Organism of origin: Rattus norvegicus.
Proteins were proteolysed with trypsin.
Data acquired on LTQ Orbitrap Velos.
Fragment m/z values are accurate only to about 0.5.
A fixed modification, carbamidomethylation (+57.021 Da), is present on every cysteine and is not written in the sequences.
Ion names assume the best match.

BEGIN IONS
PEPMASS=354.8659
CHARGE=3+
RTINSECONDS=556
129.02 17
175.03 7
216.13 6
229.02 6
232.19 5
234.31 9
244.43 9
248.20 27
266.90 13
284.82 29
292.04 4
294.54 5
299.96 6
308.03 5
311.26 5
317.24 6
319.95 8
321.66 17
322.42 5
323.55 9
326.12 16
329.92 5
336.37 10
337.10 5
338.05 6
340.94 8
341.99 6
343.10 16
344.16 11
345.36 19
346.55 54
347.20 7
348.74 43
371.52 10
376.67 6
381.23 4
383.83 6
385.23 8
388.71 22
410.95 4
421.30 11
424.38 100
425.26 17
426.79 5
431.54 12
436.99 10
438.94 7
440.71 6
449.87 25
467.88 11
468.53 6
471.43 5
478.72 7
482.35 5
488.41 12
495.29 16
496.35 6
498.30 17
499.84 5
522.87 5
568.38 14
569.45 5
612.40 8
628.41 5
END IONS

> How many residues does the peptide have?
A total of 9 residues.

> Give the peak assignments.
{"175.03": "y1", "216.13": "b2", "248.20": "b5(2+) or b7(3+)", "284.82": "y4(2+)", "321.66": "b6(2+)", "326.12": "y8(3+)", "348.74": "parent-H2O(3+)", "371.52": "b7(2+)", "388.71": "y6(2+)", "421.30": "y3", "424.38": "y7(2+)", "488.41": "y8(2+)", "495.29": "b5", "496.35": "b5 13C", "568.38": "y4", "569.45": "y4 13C"}

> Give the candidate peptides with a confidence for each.
SKAAHFVFR, 99%

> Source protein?
Neural cell adhesion molecule 1 (Ncam1, P13596), residues 693 to 701.